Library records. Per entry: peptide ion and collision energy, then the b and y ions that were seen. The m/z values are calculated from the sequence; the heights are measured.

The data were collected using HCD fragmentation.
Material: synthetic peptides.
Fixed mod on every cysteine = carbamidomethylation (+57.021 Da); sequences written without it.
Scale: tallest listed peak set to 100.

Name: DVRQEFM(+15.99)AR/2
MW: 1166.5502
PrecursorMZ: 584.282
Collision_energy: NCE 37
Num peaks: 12
175.119 72 y1
215.103 22 b2
246.156 22 y2
371.204 28 b3
499.262 6 b4
526.769 100 y8^2
540.260 11 y4
628.305 44 b5
669.302 11 y5
775.373 33 b6
797.361 17 y6
922.409 6 b7

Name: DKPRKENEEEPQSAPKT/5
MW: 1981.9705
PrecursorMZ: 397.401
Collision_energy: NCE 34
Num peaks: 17
120.066 11 y1
173.110 10 y3^2
244.129 13 b2
248.160 24 y2
345.213 100 y3
376.188 15 b9^3
416.250 11 y4
419.202 19 b10^3
434.735 7 b7^2
451.553 10 b11^3
499.257 16 b8^2
503.282 29 y5
523.250 2 b13^3
563.778 48 b9^2
628.299 94 b10^2
676.826 8 b11^2
740.855 2 b12^2

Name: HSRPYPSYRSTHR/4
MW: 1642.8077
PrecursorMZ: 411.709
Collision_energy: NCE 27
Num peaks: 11
175.119 31 y1
191.103 6 b3^2
321.161 6 b5^2
411.204 25 b10^3
453.731 6 y7^2
490.573 12 b12^3
500.258 6 y4
502.257 50 y8^2
502.924 100 y12^3
632.315 12 y10^2
666.826 12 b11^2

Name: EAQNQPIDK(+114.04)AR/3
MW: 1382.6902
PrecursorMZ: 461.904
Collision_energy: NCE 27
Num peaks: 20
175.119 6 y1
201.087 2 b2
244.651 3 y3^2
246.156 13 y2
302.164 11 y4^2
329.146 2 b3
358.706 4 y5^2
407.233 83 y6^2
443.188 4 b4
471.262 3 y7^2
488.294 17 y3
528.283 5 y8^2
571.247 14 b5
592.313 2 y9^2
603.321 100 y4
627.831 1 y10^2
668.300 4 b6
716.405 19 y5
813.458 61 y6
941.516 2 y7

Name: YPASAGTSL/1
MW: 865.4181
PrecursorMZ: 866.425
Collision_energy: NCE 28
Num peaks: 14
219.134 11 y2
261.123 53 b2
320.182 6 y3
332.160 46 b3
377.203 6 y4
419.193 76 b4
448.240 9 y5
490.230 80 b5
535.272 34 y6
547.251 51 b6
606.309 7 y7
648.299 56 b7
703.362 100 y8
735.331 38 b8

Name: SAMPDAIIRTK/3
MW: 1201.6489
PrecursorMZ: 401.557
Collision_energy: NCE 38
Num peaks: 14
147.113 24 y1
159.076 41 b2
248.160 8 y2
290.117 1 b3
315.719 2 y5^2
387.170 2 b4
404.262 19 y3
408.751 2 y7^2
457.277 10 y8^2
517.346 63 y4
630.430 34 y5
701.467 90 y6
816.494 100 y7
913.547 17 y8

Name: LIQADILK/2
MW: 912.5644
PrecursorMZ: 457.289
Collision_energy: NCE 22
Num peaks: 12
147.113 2 y1
227.175 31 b2
260.197 2 y2
344.205 8 y6^2
355.234 5 b3
373.281 2 y3
400.747 9 y7^2
488.308 2 y4
541.298 2 b5
559.345 16 y5
687.404 100 y6
800.488 9 y7

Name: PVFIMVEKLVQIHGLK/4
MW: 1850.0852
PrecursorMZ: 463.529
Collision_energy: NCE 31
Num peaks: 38
147.113 15 y1
197.128 38 b2
227.642 10 y4^2
260.197 4 y2
317.218 29 y3
344.197 36 b3
345.894 2 y9^3
348.214 2 y6^2
397.748 6 y7^2
421.931 3 y11^3
454.277 43 y4
457.281 34 b4
465.611 3 y12^3
503.306 5 y13^3
518.337 22 y9^2
529.309 2 b9^2
531.306 4 b14^3
552.329 4 y14^3
567.361 18 y5
569.000 2 b15^3
578.844 2 b10^2
582.859 24 y10^2
585.351 1 y15^3
588.321 22 b5
632.393 39 y11^2
687.390 8 b6
695.420 29 y6
697.913 100 y12^2
699.415 10 b12^2
754.455 32 y13^2
794.488 33 y7
816.432 5 b7
827.989 10 y14^2
907.572 27 y8
944.527 1 b8
1035.667 9 y9
1164.710 8 y10
1263.778 3 y11

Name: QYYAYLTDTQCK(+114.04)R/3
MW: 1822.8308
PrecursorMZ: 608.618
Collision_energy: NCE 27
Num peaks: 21
175.119 20 y1
292.129 15 b2
403.701 31 y5^2
417.257 22 y2
455.193 8 b3
461.214 23 y6^2
511.738 50 y7^2
526.230 11 b4
568.280 56 y8^2
577.287 100 y3
649.812 77 y9^2
685.330 35 y10^2
689.293 17 b5
705.346 68 y4
766.862 26 y11^2
802.377 9 b6
806.394 50 y5
903.425 8 b7
921.421 77 y6
1022.468 87 y7
1135.552 28 y8